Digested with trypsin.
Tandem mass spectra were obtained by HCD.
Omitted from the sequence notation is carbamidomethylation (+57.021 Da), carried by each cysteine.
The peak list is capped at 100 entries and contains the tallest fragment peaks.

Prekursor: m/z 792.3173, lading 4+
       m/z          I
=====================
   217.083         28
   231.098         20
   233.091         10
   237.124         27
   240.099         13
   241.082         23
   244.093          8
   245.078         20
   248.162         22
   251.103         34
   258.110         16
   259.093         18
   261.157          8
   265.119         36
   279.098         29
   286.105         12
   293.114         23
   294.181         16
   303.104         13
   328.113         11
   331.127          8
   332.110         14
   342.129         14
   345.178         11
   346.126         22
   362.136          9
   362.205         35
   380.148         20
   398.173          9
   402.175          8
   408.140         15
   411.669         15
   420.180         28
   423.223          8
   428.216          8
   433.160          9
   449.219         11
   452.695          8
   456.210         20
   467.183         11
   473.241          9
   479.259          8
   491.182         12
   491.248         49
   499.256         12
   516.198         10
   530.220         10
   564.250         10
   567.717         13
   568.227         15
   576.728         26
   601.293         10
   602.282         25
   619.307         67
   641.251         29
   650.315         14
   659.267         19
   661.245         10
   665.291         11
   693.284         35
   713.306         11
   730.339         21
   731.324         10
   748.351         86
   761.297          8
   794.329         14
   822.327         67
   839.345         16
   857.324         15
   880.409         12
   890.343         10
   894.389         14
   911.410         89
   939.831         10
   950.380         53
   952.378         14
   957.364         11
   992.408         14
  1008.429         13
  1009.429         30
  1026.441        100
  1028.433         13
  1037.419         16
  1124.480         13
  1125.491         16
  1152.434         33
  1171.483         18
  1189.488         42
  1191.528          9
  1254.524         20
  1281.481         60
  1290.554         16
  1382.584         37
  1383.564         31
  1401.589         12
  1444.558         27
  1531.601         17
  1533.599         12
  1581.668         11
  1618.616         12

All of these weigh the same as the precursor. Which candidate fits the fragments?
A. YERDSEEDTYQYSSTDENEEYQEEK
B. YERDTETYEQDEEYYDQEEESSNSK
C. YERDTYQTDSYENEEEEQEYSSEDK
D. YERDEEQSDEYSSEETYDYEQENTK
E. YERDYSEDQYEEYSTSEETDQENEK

D
Matches (b and y ions) = 4 for A, 7 for B, 4 for C, 25 for D and 5 for E.

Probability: 0.99
Fragment ions: {"y8": 1026.441, "y7": 911.410, "y6": 748.351, "b6": 822.327, "y5": 619.307, "b10": 1281.481, "b7": 950.380, "y4": 491.248, "y9": 1189.488, "a2": 265.119, "y3": 362.205, "b5": 693.284, "internal YS": 251.103, "b9": 1152.434, "a8": 1009.429, "internal YD": 279.098, "b10²⁺": 641.251, "internal SE": 217.083, "b11": 1444.558, "y4-H2O²⁺": 237.124, "b9²⁺": 576.728, "y5-NH3": 602.282, "internal EE-H2O": 241.082, "b2": 293.114, "y2": 248.162, "internal SEE": 346.126, "y6-H2O": 730.339, "y7²⁺": 456.210, "internal EYS": 380.148, "internal DE": 245.078, "internal ET": 231.098, "internal EE": 259.093, "y9-H2O": 1171.483, "b12": 1531.601, "b8": 1037.419, "y10": 1290.554, "internal EQ": 258.110, "b6²⁺": 411.669, "internal DEY": 408.140, "y7-NH3": 894.389, "a6": 794.329, "internal SDE": 332.110, "b9-H2O²⁺": 567.717, "y8-H2O": 1008.429, "internal EQ-H2O": 240.099, "b13": 1618.616, "y11-H2O": 1401.589, "b3": 449.219, "b7-NH3²⁺": 467.183, "y3-NH3": 345.178, "internal SEE-H2O": 328.113, "a5": 665.291, "internal YS-H2O": 233.091, "y6-NH3": 731.324, "b4": 564.250, "internal ERDE": 530.220, "y5-H2O": 601.293, "y4-H2O": 473.241, "internal EYS-H2O": 362.136, "internal SSEE": 433.160, "internal QSD": 331.127, "internal EN": 244.093}